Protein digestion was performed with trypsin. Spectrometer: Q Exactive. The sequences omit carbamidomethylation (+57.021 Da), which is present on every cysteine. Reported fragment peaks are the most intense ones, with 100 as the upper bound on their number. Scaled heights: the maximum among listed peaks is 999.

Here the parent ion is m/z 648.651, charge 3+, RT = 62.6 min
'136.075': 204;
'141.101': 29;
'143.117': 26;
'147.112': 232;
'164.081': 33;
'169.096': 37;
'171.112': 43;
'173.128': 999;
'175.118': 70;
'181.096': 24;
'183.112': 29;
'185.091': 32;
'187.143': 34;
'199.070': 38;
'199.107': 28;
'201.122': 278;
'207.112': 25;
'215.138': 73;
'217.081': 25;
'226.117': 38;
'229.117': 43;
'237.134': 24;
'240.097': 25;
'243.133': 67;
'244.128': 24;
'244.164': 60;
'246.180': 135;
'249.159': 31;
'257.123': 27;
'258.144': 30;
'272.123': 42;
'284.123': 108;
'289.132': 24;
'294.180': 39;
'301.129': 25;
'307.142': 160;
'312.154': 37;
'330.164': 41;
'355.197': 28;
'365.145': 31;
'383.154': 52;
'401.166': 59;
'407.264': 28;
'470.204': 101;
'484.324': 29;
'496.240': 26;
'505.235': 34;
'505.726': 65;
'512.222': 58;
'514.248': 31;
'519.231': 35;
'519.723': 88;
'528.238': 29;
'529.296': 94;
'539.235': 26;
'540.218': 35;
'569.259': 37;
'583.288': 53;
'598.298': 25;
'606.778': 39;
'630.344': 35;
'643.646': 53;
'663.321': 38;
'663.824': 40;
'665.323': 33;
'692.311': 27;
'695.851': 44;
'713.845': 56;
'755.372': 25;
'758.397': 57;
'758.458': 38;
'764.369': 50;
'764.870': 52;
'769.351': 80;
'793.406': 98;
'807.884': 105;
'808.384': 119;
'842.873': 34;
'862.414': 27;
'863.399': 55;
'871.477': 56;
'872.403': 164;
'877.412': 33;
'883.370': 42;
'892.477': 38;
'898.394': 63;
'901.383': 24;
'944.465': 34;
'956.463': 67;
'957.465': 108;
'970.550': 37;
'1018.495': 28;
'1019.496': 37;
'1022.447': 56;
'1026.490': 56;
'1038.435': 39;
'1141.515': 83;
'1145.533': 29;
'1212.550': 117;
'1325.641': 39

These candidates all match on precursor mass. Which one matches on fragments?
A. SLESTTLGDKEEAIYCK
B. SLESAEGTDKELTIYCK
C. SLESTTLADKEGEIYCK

C, i.e. SLESTTLADKEGEIYCK.

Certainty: probable, 90%
Ion assignments:
136.075  immonium Y
147.112  y1
173.128  a2
183.112  b2-H2O
187.143  internal TL-CO
199.070  internal ES-H2O
201.122  b2
215.138  internal TL
217.081  internal ES
243.133  internal LE
244.128  internal DK
258.144  internal KE
289.132  y2-H2O
307.142  y2
312.154  b3-H2O
330.164  b3
470.204  y3
505.235  y8-NH3^2
583.288  y4
606.778  y10^2
663.321  y11^2
663.824  y11^2 13C
713.845  y12^2
764.369  y13^2
764.870  y13^2 13C
769.351  y6
807.884  y14^2
808.384  y14^2 13C
863.399  y15-H2O^2
872.403  y15^2
898.394  y7
1026.490  y8
1141.515  y9
1212.550  y10
1325.641  y11